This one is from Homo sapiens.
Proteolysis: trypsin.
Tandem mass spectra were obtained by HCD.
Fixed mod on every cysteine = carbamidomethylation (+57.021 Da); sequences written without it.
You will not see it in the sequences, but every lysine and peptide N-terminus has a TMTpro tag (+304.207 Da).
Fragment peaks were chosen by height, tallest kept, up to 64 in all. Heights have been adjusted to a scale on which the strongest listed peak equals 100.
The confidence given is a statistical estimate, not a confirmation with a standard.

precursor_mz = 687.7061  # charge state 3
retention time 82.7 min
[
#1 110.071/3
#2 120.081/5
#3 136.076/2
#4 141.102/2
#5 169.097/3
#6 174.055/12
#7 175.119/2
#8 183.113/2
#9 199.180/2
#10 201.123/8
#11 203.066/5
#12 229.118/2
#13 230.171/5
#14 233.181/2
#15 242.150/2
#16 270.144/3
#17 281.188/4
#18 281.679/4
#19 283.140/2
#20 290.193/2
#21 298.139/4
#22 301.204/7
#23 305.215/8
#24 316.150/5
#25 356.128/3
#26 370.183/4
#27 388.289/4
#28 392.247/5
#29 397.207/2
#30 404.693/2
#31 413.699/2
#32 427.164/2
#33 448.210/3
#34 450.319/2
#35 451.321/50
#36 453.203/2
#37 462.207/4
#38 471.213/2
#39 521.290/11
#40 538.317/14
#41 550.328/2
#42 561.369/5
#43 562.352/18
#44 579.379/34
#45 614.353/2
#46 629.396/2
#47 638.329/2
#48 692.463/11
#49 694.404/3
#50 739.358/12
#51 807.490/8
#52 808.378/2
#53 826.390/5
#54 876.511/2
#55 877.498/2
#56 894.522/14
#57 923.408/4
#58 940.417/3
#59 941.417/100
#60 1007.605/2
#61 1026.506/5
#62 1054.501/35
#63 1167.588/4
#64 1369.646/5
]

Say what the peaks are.
mz,ion
451.32,y1
579.38,y2
290.19,y2++
692.46,y3
807.49,y4
894.52,y5
1007.61,y6
392.25,b1
521.29,b2
739.36,b3
826.39,b4
941.42,b5
1054.50,b6
1167.59,b7
1369.65,b9
561.37,y2-H2O
562.35,y2-NH3
281.68,y2-NH3++
876.51,y5-H2O
877.50,y5-NH3
808.38,b4-H2O
923.41,b5-H2O
1026.51,a6
183.11,LS-H2O internal
201.12,LS internal
203.07,SD internal
229.12,DL internal
242.15,LQ internal
298.14,SDL-H2O internal
316.15,SDL internal
305.22,tag ion

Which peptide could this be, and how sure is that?
SEW(+31.99)SDLLSDLQK [good, 90%]

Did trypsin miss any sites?
The peptide contains none.